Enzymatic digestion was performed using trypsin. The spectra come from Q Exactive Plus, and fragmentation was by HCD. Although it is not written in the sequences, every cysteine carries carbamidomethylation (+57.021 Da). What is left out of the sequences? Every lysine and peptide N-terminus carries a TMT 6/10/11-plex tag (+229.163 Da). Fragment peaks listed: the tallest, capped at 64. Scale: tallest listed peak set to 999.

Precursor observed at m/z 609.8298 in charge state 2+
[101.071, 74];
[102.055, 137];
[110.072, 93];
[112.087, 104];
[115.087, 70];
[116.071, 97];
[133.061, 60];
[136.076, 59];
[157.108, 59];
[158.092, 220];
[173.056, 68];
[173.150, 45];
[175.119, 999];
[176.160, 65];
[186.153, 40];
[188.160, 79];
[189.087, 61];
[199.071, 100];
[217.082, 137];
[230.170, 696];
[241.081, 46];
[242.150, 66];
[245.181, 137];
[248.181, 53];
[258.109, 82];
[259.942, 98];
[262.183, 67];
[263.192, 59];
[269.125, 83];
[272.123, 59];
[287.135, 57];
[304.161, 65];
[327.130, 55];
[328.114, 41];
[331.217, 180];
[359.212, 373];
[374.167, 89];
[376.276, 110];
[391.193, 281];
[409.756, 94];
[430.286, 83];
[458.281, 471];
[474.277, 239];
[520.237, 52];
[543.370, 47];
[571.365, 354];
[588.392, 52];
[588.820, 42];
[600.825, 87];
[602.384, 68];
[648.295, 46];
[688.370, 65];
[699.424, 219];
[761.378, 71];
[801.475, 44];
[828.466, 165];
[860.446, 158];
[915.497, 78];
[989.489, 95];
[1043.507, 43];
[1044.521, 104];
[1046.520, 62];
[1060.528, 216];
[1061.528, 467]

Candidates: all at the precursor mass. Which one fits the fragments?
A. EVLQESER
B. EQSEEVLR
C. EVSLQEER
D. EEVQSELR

A, sequence EVLQESER.

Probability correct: 99%
Marked peaks: y1 +R = 175.12, y2 +E = 304.16, y3 +S = 391.19, y4 +E = 520.24, y5 +Q = 648.30, y6 +L = 761.38, y7 +V = 860.45, b1 +E = 359.21, b2 +V = 458.28, b3 +L = 571.37, b4 +Q = 699.42, b5 +E = 828.47, b6 +S = 915.50, y1-18 = 157.11, y1-17 = 158.09, y2-17 = 287.14, y3-17 = 374.17, a1 = 331.22, a2 = 430.29, a3 = 543.37, precursor-18^2 = 600.83, int. ES-28 = 189.09, int. ES-18 = 199.07, int. ES = 217.08, int. LQ = 242.15, int. QE = 258.11, Imm-Q = 101.07, Imm-E = 102.06, Imm-R-17 = 112.09, tag ion = 230.17